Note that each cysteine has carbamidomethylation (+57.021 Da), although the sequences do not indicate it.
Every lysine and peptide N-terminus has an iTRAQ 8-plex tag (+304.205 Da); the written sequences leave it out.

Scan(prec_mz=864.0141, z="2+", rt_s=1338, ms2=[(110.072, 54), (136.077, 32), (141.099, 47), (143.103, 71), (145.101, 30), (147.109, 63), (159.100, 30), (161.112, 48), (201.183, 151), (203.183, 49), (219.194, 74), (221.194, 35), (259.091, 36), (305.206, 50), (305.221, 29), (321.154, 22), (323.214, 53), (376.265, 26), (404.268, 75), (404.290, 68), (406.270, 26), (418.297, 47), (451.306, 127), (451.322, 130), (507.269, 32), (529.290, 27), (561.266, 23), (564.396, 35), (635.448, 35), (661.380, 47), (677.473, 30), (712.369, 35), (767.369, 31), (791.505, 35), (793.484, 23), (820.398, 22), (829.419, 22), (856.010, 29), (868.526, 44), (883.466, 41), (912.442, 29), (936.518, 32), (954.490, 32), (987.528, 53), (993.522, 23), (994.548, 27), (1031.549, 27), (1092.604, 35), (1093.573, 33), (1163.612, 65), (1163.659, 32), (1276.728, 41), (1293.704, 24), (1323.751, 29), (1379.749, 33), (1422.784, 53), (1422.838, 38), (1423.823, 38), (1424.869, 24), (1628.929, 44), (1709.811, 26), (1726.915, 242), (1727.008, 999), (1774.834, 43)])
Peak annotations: 451.32 is y1 +K; 564.40 is y2 +I; 635.45 is y3 +A; 1323.75 is y9; 404.29 is b1 +V; 661.38 is b3 +QE; 936.52 is b5 +FQ; 993.52 is b6 +G; 1092.60 is b7 +V; 1163.66 is b8 +A; 1276.73 is b9 +I
Best match: VQEFQGVAIK - high
Error: -5.9 ppm
Backbone bonds with an ion: 7 of 9
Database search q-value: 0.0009
Observed mass: 1726.014 Da
Order not shown by the fragments: Q2-E3, F4-Q5

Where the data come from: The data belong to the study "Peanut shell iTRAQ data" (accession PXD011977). Sample: Arachis hypogaea. Recorded for this sample: run type: fraction series; material: shell; extract: high-pH reversed-phase peptide fraction; itraq channels: mixed treatment conditions. Digestion protease: trypsin. The mass spectrometer was TripleTOF 5600.